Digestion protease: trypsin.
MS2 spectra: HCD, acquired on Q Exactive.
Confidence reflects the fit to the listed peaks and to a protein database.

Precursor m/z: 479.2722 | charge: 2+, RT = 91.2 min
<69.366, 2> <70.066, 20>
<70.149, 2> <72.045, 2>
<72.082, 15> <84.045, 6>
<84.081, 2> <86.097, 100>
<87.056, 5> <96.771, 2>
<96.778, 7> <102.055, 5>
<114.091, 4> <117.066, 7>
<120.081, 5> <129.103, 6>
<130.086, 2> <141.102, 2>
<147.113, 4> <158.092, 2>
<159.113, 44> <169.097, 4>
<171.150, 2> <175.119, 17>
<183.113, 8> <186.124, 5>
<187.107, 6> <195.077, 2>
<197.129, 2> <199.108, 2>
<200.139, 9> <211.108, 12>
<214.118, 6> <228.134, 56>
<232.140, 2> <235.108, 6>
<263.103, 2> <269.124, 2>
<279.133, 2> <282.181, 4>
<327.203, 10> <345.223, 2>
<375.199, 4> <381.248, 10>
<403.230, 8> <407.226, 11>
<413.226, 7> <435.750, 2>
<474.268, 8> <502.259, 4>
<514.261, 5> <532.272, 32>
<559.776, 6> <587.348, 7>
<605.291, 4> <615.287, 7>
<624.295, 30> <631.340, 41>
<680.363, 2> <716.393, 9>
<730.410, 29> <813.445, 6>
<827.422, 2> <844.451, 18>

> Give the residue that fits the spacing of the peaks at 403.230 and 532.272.
The separation is 129.042, consistent with glutamate (E) at residue mass 129.043.

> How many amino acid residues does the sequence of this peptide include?
Length: 8 residues.

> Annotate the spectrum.
y1 +R at 175.119; y3 +VE at 403.230; y4 +E at 532.272; y5 +V at 631.340; y6 +V at 730.410; y7 +N at 844.451; b2 +IN at 228.134; b3 +V at 327.203; y1-NH3 at 158.092; y4-H2O at 514.261; y7-NH3 at 827.422; b2-NH3 at 211.108; a2 at 200.139; int. NV-CO at 186.124; int. NV at 214.118; imm V at 72.082; imm E-H2O at 84.045; imm L/I at 86.097; imm N at 87.056; imm E at 102.055

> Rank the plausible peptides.
INVVEVER
Est. probability: 99%

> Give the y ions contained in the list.
y1, y3, y4, y5, y6 and y7.

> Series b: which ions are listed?
b2 and b3.

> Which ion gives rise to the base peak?
m/z: 86.097 | Ion: imm L/I | Description: the immonium ion of leucine or isoleucine

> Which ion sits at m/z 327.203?
The ion b3 accounts for m/z 327.203: the first 3 residues (INV), charge 1+.